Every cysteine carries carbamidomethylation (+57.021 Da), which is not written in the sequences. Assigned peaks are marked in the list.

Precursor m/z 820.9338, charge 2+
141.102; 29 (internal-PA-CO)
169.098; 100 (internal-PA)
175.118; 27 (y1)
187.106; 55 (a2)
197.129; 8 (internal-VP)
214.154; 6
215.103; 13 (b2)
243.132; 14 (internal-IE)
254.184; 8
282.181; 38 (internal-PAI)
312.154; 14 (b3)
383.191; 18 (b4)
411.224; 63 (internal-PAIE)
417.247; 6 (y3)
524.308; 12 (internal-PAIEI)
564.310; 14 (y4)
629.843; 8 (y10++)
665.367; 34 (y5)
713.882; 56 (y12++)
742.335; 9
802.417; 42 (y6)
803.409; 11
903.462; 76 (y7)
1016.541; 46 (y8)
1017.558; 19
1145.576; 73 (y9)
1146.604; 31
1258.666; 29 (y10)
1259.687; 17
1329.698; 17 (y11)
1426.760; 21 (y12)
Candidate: DVPAIEITHTFLER (0.99)
Mods: none
Chemical formula: C74H117N19O23
Mass error: -2.4 ppm
Bond coverage: 11 of 13
Source protein: Amine oxidase [flavin-containing] A (Maoa, P21396)
Organism: Rattus norvegicus
Neutral mass: 1639.853 Da
Residues the ladder does not order: D1-V2, L12-E13

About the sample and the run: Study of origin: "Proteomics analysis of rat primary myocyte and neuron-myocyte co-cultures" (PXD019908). The sample originates from Rattus norvegicus. The study asks how sympathetic neurons affect cardiomyocyte network dynamics and conduction, using neonatal rat cardiomyocyte monocultures and sympathetic stellate neuron–cardiomyocyte co-cultures. Label-free proteomics compared co-cultures with myocyte monocultures. Only the co-culture runs are in this set. Peptides were generated by digestion with trypsin. MS instrument: Q Exactive.